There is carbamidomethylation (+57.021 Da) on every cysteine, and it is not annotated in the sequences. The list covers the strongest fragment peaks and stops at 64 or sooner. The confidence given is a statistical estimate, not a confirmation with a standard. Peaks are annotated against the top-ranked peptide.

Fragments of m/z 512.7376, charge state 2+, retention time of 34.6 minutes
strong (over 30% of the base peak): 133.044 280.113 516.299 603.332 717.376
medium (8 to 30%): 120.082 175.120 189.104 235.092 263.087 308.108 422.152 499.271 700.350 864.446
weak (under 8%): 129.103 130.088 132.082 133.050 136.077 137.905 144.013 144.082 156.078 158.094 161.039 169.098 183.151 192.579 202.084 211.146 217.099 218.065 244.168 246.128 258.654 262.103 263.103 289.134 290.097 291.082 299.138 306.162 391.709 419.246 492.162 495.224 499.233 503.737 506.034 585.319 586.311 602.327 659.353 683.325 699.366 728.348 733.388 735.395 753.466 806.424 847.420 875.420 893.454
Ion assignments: y1 +R (175.120), y2 +M (306.162), y3 +I (419.246), y4 +P (516.299), y4^2+ (258.654), y5 +S (603.332), y6 +N (717.376), y7 +F (864.446), b2 +CF (308.108), b3 +N (422.152), y1-17 (158.094), y2-17 (289.134), y4-17 (499.271), y5-18 (585.319), y5-17 (586.311), y6-18 (699.366), y6-17 (700.350), y7-17 (847.420), b2-18 (290.097), b4-17 (492.162), a1 (133.044), a2 (280.113), parent-18^2+ (503.737), internal-PI-28 (183.151), internal-NS (202.084), internal-PI (211.146), internal-NSP (299.138), Imm-F (120.082)
Best match: CFNSPIMR
Confidence: secure, 99%
Theoretical neutral mass: 1023.4630 Da; Error: -2.3 ppm; Matched intensity: 78%; Cleavages seen: 7 of 7

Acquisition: For digestion, trypsin was used. Mass spectrometer: Orbitrap Exploris 480. Fragmentation method: HCD.